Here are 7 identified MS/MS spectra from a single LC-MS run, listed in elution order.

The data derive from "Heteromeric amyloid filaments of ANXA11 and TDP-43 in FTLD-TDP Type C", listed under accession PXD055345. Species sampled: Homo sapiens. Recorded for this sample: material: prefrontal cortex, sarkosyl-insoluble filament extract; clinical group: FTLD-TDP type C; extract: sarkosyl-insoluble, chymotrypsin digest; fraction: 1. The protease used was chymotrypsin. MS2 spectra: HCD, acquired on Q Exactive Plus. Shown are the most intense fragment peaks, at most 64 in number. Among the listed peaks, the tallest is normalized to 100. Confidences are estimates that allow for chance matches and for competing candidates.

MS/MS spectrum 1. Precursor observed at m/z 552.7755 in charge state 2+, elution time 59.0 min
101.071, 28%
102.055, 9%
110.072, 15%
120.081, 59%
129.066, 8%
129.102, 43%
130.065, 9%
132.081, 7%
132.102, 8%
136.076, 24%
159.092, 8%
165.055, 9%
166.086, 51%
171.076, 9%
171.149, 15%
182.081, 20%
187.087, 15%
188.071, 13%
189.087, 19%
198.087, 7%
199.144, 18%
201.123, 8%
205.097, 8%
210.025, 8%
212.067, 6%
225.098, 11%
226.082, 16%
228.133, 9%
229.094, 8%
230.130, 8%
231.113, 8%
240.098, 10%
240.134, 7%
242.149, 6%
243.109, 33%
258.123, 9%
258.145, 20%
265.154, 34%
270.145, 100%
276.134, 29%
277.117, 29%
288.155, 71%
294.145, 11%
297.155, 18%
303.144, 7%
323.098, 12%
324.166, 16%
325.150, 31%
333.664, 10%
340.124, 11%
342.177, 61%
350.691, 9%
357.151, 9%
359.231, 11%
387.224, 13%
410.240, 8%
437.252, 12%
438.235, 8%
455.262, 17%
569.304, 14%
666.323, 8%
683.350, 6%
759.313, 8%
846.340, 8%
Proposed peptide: QNVLNNQQF, near certain, 99%
Monoisotopic mass: 1103.5360 Da
Explained intensity: 39%
Backbone bonds with an ion: 7 of 8
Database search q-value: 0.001
Ions assigned:
101.071, 28% [a1]
102.055, 9% [?]
110.072, 15% [?]
120.081, 59% [immonium F]
129.066, 8% [?]
129.102, 43% [?]
130.065, 9% [?]
132.081, 7% [?]
132.102, 8% [?]
136.076, 24% [?]
159.092, 8% [?]
165.055, 9% [?]
166.086, 51% [y1]
171.076, 9% [?]
171.149, 15% [?]
182.081, 20% [?]
187.087, 15% [?]
188.071, 13% [?]
189.087, 19% [?]
198.087, 7% [?]
199.144, 18% [?]
201.123, 8% [?]
205.097, 8% [?]
210.025, 8% [?]
212.067, 6% [?]
225.098, 11% [b2-H2O]
226.082, 16% [b2-NH3]
228.133, 9% [?]
229.094, 8% [?]
230.130, 8% [?]
231.113, 8% [?]
240.098, 10% [?]
240.134, 7% [?]
242.149, 6% [?]
243.109, 33% [b2]
258.123, 9% [?]
258.145, 20% [?]
265.154, 34% [?]
270.145, 100% [?]
276.134, 29% [y2-H2O]
277.117, 29% [y2-NH3]
288.155, 71% [?]
294.145, 11% [y2]
297.155, 18% [?]
303.144, 7% [?]
323.098, 12% [?]
324.166, 16% [b3-H2O]
325.150, 31% [b3-NH3]
333.664, 10% [?]
340.124, 11% [?]
342.177, 61% [b3]
350.691, 9% [?]
357.151, 9% [int(NNQ)]
359.231, 11% [?]
387.224, 13% [?]
410.240, 8% [?]
437.252, 12% [b4-H2O]
438.235, 8% [b4-NH3]
455.262, 17% [b4]
569.304, 14% [b5]
666.323, 8% [b6-NH3]
683.350, 6% [b6]
759.313, 8% [?]
846.340, 8% [?]

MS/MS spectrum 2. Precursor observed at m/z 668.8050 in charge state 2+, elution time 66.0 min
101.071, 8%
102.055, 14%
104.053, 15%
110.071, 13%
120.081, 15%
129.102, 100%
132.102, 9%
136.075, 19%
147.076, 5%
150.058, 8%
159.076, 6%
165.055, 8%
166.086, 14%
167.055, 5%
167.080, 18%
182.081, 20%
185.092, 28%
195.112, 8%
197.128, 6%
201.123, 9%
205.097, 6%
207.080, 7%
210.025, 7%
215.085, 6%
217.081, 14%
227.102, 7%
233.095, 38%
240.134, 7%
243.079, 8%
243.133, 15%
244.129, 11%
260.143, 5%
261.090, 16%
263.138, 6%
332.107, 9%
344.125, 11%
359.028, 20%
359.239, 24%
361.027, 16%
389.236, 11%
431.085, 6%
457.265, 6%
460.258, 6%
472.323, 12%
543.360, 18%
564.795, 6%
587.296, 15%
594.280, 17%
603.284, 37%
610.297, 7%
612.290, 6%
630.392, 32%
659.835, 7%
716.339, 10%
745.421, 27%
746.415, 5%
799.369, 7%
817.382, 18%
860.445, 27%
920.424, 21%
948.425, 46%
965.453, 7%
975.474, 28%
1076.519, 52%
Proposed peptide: EMTDDDSAIRAL, near certain, 99%
Monoisotopic mass: 1335.5976 Da
Explained intensity: 34%
Backbone bonds with an ion: 9 of 11
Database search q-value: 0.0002
Ions assigned:
101.071, 8% [?]
102.055, 14% [a1]
104.053, 15% [immonium M]
110.071, 13% [?]
120.081, 15% [?]
129.102, 100% [?]
132.102, 9% [y1]
136.075, 19% [?]
147.076, 5% [?]
150.058, 8% [?]
159.076, 6% [?]
165.055, 8% [?]
166.086, 14% [?]
167.055, 5% [?]
167.080, 18% [?]
182.081, 20% [?]
185.092, 28% [?]
195.112, 8% [?]
197.128, 6% [?]
201.123, 9% [?]
205.097, 6% [?]
207.080, 7% [?]
210.025, 7% [?]
215.085, 6% [?]
217.081, 14% [?]
227.102, 7% [?]
233.095, 38% [a2]
240.134, 7% [?]
243.079, 8% [b2-H2O]
243.133, 15% [?]
244.129, 11% [?]
260.143, 5% [?]
261.090, 16% [b2]
263.138, 6% [?]
332.107, 9% [int(TDD)]
344.125, 11% [b3-H2O]
359.028, 20% [?]
359.239, 24% [y3]
361.027, 16% [?]
389.236, 11% [?]
431.085, 6% [?]
457.265, 6% [?]
460.258, 6% [?]
472.323, 12% [y4]
543.360, 18% [y5]
564.795, 6% [?]
587.296, 15% [?]
594.280, 17% [?]
603.284, 37% [?]
610.297, 7% [?]
612.290, 6% [?]
630.392, 32% [y6]
659.835, 7% [?]
716.339, 10% [?]
745.421, 27% [y7]
746.415, 5% [?]
799.369, 7% [?]
817.382, 18% [?]
860.445, 27% [y8]
920.424, 21% [?]
948.425, 46% [?]
965.453, 7% [?]
975.474, 28% [y9]
1076.519, 52% [y10]
Probable second peptide in the scan: RALMDETMKEL [z=2] - 389.236: y3, 587.296: b5, 716.339: b6, 817.382: b7, 948.425: b8

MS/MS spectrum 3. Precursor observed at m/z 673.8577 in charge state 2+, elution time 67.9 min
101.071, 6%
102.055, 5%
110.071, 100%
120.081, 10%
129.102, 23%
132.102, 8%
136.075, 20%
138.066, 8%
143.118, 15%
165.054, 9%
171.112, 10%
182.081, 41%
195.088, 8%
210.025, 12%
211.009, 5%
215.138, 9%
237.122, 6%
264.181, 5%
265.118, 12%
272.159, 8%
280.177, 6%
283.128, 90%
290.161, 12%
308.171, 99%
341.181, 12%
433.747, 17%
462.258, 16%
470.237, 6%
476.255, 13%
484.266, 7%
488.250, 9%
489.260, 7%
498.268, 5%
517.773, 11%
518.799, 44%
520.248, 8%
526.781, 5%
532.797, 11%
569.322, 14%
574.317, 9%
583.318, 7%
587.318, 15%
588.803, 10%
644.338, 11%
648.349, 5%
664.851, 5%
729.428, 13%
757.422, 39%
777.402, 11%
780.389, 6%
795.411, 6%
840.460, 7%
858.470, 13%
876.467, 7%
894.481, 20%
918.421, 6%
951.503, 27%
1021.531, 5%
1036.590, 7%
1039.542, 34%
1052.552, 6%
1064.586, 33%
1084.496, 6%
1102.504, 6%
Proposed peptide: LGHPDKFVGITY, near certain, 99%
Monoisotopic mass: 1345.7030 Da
Explained intensity: 69%
Backbone bonds with an ion: 9 of 11
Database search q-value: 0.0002
Ions assigned:
101.071, 6% [?]
102.055, 5% [?]
110.071, 100% [immonium H]
120.081, 10% [immonium F]
129.102, 23% [?]
132.102, 8% [?]
136.075, 20% [immonium Y]
138.066, 8% [?]
143.118, 15% [a2]
165.054, 9% [?]
171.112, 10% [b2]
182.081, 41% [y1]
195.088, 8% [int(GH)]
210.025, 12% [?]
211.009, 5% [?]
215.138, 9% [int(IT)]
237.122, 6% [?]
264.181, 5% [?]
265.118, 12% [y2-H2O]
272.159, 8% [int(GIT)]
280.177, 6% [a3]
283.128, 90% [y2]
290.161, 12% [b3-H2O]
308.171, 99% [b3]
341.181, 12% [int(PDK)]
433.747, 17% [?]
462.258, 16% [?]
470.237, 6% [?]
476.255, 13% [b9^2+]
484.266, 7% [?]
488.250, 9% [int(PDKF)]
489.260, 7% [?]
498.268, 5% [?]
517.773, 11% [?]
518.799, 44% [?]
520.248, 8% [b5]
526.781, 5% [?]
532.797, 11% [b10^2+]
569.322, 14% [?]
574.317, 9% [b11-H2O^2+]
583.318, 7% [b11^2+]
587.318, 15% [int(PDKFV)]
588.803, 10% [y10^2+]
644.338, 11% [int(PDKFVG)]
648.349, 5% [b6]
664.851, 5% [prec-H2O^2+]
729.428, 13% [?]
757.422, 39% [?]
777.402, 11% [b7-H2O]
780.389, 6% [?]
795.411, 6% [b7]
840.460, 7% [?]
858.470, 13% [?]
876.467, 7% [b8-H2O]
894.481, 20% [b8]
918.421, 6% [?]
951.503, 27% [b9]
1021.531, 5% [y9-H2O]
1036.590, 7% [a10]
1039.542, 34% [y9]
1052.552, 6% [?]
1064.586, 33% [b10]
1084.496, 6% [?]
1102.504, 6% [?]

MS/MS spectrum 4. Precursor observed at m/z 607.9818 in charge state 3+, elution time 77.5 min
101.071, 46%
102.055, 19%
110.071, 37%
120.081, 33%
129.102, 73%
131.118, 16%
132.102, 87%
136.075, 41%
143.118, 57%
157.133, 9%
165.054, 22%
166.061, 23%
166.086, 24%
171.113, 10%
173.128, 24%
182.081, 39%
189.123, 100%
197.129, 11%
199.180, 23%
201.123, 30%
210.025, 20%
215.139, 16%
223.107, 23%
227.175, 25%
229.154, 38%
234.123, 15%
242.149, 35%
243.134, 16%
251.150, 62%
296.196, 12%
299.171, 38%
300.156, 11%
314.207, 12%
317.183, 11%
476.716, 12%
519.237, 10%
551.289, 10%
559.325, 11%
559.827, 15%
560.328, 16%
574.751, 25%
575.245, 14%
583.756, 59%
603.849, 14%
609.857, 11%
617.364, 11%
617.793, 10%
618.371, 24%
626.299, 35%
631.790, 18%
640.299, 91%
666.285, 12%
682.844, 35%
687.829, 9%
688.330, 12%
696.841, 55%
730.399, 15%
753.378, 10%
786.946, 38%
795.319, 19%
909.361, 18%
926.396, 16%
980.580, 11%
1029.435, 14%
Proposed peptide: IHGDNEENKEIILQGL, near certain, 99%
Monoisotopic mass: 1820.9268 Da
Explained intensity: 45%
Backbone bonds with an ion: 11 of 15
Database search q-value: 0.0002
Ions assigned:
101.071, 46% [immonium Q]
102.055, 19% [immonium E]
110.071, 37% [immonium H]
120.081, 33% [?]
129.102, 73% [?]
131.118, 16% [?]
132.102, 87% [y1]
136.075, 41% [?]
143.118, 57% [?]
157.133, 9% [?]
165.054, 22% [?]
166.061, 23% [?]
166.086, 24% [?]
171.113, 10% [y2-H2O]
173.128, 24% [?]
182.081, 39% [?]
189.123, 100% [y2]
197.129, 11% [?]
199.180, 23% [?]
201.123, 30% [?]
210.025, 20% [?]
215.139, 16% [?]
223.107, 23% [?]
227.175, 25% [?]
229.154, 38% [?]
234.123, 15% [?]
242.149, 35% [?]
243.134, 16% [?]
251.150, 62% [b2]
296.196, 12% [?]
299.171, 38% [y3-H2O]
300.156, 11% [y3-NH3]
314.207, 12% [?]
317.183, 11% [y3]
476.716, 12% [?]
519.237, 10% [b9^2+]
551.289, 10% [?]
559.325, 11% [?]
559.827, 15% [?]
560.328, 16% [?]
574.751, 25% [b10-H2O^2+]
575.245, 14% [b10-NH3^2+]
583.756, 59% [b10^2+]
603.849, 14% [?]
609.857, 11% [?]
617.364, 11% [?]
617.793, 10% [?]
618.371, 24% [?]
626.299, 35% [?]
631.790, 18% [b11-NH3^2+]
640.299, 91% [b11^2+]
666.285, 12% [b6]
682.844, 35% [?]
687.829, 9% [b12-H2O^2+]
688.330, 12% [b12-NH3^2+]
696.841, 55% [b12^2+]
730.399, 15% [?]
753.378, 10% [b13^2+]
786.946, 38% [?]
795.319, 19% [b7]
909.361, 18% [b8]
926.396, 16% [?]
980.580, 11% [?]
1029.435, 14% [?]

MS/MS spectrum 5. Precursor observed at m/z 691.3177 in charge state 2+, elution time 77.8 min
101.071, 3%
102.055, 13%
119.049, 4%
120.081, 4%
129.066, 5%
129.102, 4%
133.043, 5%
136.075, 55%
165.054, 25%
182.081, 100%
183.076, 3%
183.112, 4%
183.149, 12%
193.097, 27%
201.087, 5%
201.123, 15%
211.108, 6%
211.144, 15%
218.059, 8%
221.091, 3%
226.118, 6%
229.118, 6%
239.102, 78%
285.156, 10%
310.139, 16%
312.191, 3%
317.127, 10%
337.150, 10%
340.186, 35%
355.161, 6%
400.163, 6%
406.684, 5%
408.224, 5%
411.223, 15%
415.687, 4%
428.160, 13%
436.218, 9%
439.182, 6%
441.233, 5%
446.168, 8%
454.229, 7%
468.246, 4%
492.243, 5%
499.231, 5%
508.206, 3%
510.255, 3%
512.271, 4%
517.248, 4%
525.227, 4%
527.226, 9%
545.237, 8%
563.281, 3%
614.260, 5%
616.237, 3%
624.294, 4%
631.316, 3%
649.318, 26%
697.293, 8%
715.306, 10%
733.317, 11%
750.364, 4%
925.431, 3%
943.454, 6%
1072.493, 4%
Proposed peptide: EVGC[Carbamidomethyl]VSTPLEAGY, near certain, 99%
Monoisotopic mass: 1380.6231 Da
Explained intensity: 74%
Backbone bonds with an ion: 9 of 12
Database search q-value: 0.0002
Ions assigned:
101.071, 3% [int(AG-CO)]
102.055, 13% [a1]
119.049, 4% [?]
120.081, 4% [?]
129.066, 5% [int(AG)]
129.102, 4% [?]
133.043, 5% [immonium C(cam)]
136.075, 55% [immonium Y]
165.054, 25% [?]
182.081, 100% [y1]
183.076, 3% [int(EA-H2O)]
183.112, 4% [?]
183.149, 12% [int(PL-CO)]
193.097, 27% [?]
201.087, 5% [int(EA)]
201.123, 15% [a2]
211.108, 6% [b2-H2O]
211.144, 15% [int(PL)]
218.059, 8% [int(GC[Carbamidomethyl])]
221.091, 3% [y2-H2O]
226.118, 6% [?]
229.118, 6% [b2]
239.102, 78% [y2]
285.156, 10% [?]
310.139, 16% [y3]
312.191, 3% [int(TPL)]
317.127, 10% [int(VGC[Carbamidomethyl])]
337.150, 10% [?]
340.186, 35% [int(PLE)]
355.161, 6% [?]
400.163, 6% [?]
406.684, 5% [?]
408.224, 5% [?]
411.223, 15% [int(PLEA)]
415.687, 4% [?]
428.160, 13% [b4-H2O]
436.218, 9% [?]
439.182, 6% [y4]
441.233, 5% [int(TPLE)]
446.168, 8% [b4]
454.229, 7% [?]
468.246, 4% [int(PLEAG)]
492.243, 5% [?]
499.231, 5% [?]
508.206, 3% [?]
510.255, 3% [?]
512.271, 4% [?]
517.248, 4% [?]
525.227, 4% [?]
527.226, 9% [b5-H2O]
545.237, 8% [b5]
563.281, 3% [?]
614.260, 5% [b6-H2O]
616.237, 3% [?]
624.294, 4% [?]
631.316, 3% [?]
649.318, 26% [y6]
697.293, 8% [?]
715.306, 10% [b7-H2O]
733.317, 11% [b7]
750.364, 4% [y7]
925.431, 3% [?]
943.454, 6% [b9]
1072.493, 4% [b10]

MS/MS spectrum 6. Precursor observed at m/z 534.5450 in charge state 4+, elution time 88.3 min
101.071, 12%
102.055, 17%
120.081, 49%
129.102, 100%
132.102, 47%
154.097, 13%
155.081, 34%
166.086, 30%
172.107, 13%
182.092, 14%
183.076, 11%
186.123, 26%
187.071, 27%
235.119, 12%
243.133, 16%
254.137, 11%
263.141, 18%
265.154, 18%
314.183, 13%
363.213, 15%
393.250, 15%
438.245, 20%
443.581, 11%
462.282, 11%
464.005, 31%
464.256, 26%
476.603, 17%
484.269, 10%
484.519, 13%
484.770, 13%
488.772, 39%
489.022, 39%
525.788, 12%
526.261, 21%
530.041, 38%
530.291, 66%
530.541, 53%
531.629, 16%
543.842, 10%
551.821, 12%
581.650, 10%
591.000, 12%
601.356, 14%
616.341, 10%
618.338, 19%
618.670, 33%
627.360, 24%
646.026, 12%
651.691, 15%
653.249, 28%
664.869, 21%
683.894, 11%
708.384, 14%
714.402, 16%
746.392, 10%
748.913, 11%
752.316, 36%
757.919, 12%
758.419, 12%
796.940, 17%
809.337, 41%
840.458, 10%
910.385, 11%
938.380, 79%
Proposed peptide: QAAGKSPEDLERLLPHKVF, very likely, 90%
Monoisotopic mass: 2134.1535 Da
Explained intensity: 38%
Backbone bonds with an ion: 8 of 18
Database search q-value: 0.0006
Ions assigned:
101.071, 12% [a1]
102.055, 17% [immonium E]
120.081, 49% [immonium F]
129.102, 100% [?]
132.102, 47% [?]
154.097, 13% [?]
155.081, 34% [?]
166.086, 30% [y1]
172.107, 13% [a2]
182.092, 14% [b2-H2O]
183.076, 11% [b2-NH3]
186.123, 26% [?]
187.071, 27% [?]
235.119, 12% [?]
243.133, 16% [?]
254.137, 11% [?]
263.141, 18% [b6-H2O^2+]
265.154, 18% [y2]
314.183, 13% [y5^2+]
363.213, 15% [int(PHK)]
393.250, 15% [y3]
438.245, 20% [b5-H2O]
443.581, 11% [?]
462.282, 11% [int(PHKV)]
464.005, 31% [?]
464.256, 26% [?]
476.603, 17% [?]
484.269, 10% [?]
484.519, 13% [?]
484.770, 13% [y17^4+]
488.772, 39% [?]
489.022, 39% [?]
525.788, 12% [?]
526.261, 21% [b6-NH3]
530.041, 38% [prec-H2O^4+]
530.291, 66% [prec-NH3^4+]
530.541, 53% [prec-NH3^4+ 13C]
531.629, 16% [y13^3+]
543.842, 10% [?]
551.821, 12% [?]
581.650, 10% [?]
591.000, 12% [?]
601.356, 14% [?]
616.341, 10% [?]
618.338, 19% [?]
618.670, 33% [?]
627.360, 24% [y5]
646.026, 12% [y17^3+]
651.691, 15% [?]
653.249, 28% [?]
664.869, 21% [?]
683.894, 11% [y11^2+]
708.384, 14% [?]
714.402, 16% [?]
746.392, 10% [b14-NH3^2+]
748.913, 11% [?]
752.316, 36% [?]
757.919, 12% [?]
758.419, 12% [?]
796.940, 17% [y13^2+]
809.337, 41% [?]
840.458, 10% [y14^2+]
910.385, 11% [?]
938.380, 79% [?]

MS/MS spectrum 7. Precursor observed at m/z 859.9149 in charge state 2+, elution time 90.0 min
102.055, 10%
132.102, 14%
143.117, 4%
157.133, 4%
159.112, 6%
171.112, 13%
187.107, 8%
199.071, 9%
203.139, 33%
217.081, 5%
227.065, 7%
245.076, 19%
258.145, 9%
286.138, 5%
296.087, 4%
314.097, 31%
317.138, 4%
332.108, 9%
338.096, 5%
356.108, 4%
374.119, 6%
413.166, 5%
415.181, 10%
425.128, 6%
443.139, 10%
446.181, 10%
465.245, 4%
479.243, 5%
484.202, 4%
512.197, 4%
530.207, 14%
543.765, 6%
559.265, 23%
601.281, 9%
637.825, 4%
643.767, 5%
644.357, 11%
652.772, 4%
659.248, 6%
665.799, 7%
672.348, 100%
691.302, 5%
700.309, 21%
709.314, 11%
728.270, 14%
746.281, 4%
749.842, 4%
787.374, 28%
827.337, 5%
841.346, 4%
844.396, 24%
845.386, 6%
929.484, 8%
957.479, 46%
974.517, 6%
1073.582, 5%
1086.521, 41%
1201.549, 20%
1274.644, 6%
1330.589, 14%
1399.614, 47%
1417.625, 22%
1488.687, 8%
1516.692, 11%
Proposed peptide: SDEQWVEVERTEVL, very likely, 90%
Monoisotopic mass: 1717.8159 Da
Explained intensity: 17%
Backbone bonds with an ion: 4 of 13
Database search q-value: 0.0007
Ions assigned:
102.055, 10% [immonium E]
132.102, 14% [y1]
143.117, 4% [?]
157.133, 4% [?]
159.112, 6% [?]
171.112, 13% [?]
187.107, 8% [?]
199.071, 9% [?]
203.139, 33% [?]
217.081, 5% [?]
227.065, 7% [?]
245.076, 19% [?]
258.145, 9% [?]
286.138, 5% [?]
296.087, 4% [?]
314.097, 31% [b3-H2O]
317.138, 4% [?]
332.108, 9% [b3]
338.096, 5% [?]
356.108, 4% [?]
374.119, 6% [?]
413.166, 5% [?]
415.181, 10% [?]
425.128, 6% [?]
443.139, 10% [b4-NH3]
446.181, 10% [?]
465.245, 4% [?]
479.243, 5% [y8-NH3^2+]
484.202, 4% [?]
512.197, 4% [?]
530.207, 14% [?]
543.765, 6% [?]
559.265, 23% [?]
601.281, 9% [?]
637.825, 4% [?]
643.767, 5% [?]
644.357, 11% [?]
652.772, 4% [?]
659.248, 6% [?]
665.799, 7% [?]
672.348, 100% [?]
691.302, 5% [?]
700.309, 21% [?]
709.314, 11% [?]
728.270, 14% [?]
746.281, 4% [?]
749.842, 4% [?]
787.374, 28% [?]
827.337, 5% [?]
841.346, 4% [?]
844.396, 24% [?]
845.386, 6% [?]
929.484, 8% [?]
957.479, 46% [y8-NH3]
974.517, 6% [y8]
1073.582, 5% [y9]
1086.521, 41% [?]
1201.549, 20% [?]
1274.644, 6% [?]
1330.589, 14% [?]
1399.614, 47% [?]
1417.625, 22% [?]
1488.687, 8% [?]
1516.692, 11% [?]